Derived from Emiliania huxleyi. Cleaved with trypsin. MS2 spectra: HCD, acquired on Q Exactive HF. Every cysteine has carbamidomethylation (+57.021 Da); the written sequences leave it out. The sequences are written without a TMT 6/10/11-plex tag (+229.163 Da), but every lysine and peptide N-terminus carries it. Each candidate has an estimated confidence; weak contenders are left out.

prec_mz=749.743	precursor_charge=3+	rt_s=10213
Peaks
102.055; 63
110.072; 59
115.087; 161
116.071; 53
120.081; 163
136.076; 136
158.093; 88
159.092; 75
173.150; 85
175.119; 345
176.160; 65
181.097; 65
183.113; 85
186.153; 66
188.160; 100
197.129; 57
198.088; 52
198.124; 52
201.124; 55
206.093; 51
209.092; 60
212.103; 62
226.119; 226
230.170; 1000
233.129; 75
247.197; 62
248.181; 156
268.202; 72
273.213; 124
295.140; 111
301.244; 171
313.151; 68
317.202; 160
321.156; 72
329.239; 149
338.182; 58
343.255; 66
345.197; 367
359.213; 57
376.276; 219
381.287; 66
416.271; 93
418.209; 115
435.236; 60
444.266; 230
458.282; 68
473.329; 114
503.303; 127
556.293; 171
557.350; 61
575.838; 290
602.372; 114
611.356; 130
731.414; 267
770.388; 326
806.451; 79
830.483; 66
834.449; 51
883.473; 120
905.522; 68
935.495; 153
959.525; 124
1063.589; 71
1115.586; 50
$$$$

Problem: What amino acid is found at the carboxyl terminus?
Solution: Arginine, written R.

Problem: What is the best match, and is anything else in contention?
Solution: SVSVEVEPQSAVINAAVYR (very high)

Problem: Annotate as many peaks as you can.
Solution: 175.119 y1; 338.182 y2; 806.451 y7; 905.522 y8; 1063.589 y10; 317.202 b1; 416.271 b2; 503.303 b3; 602.372 b4; 731.414 b5; 830.483 b6; 959.525 b7; 158.093 y1-NH3; 321.156 y2-NH3; 295.140 int PQS-H2O; 313.151 int PQS; 102.055 Imm-E; 136.076 Imm-Y; 230.170 tag ion

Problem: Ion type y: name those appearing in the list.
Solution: y1, y2, y7, y8 and y10.

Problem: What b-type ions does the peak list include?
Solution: b1, b2, b3, b4, b5, b6 and b7.

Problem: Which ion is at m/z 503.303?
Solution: What appears at m/z 503.303 is b3, namely the first 3 residues (SVS), charge 1+.

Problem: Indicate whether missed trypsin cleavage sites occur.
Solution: Missed sites: 0.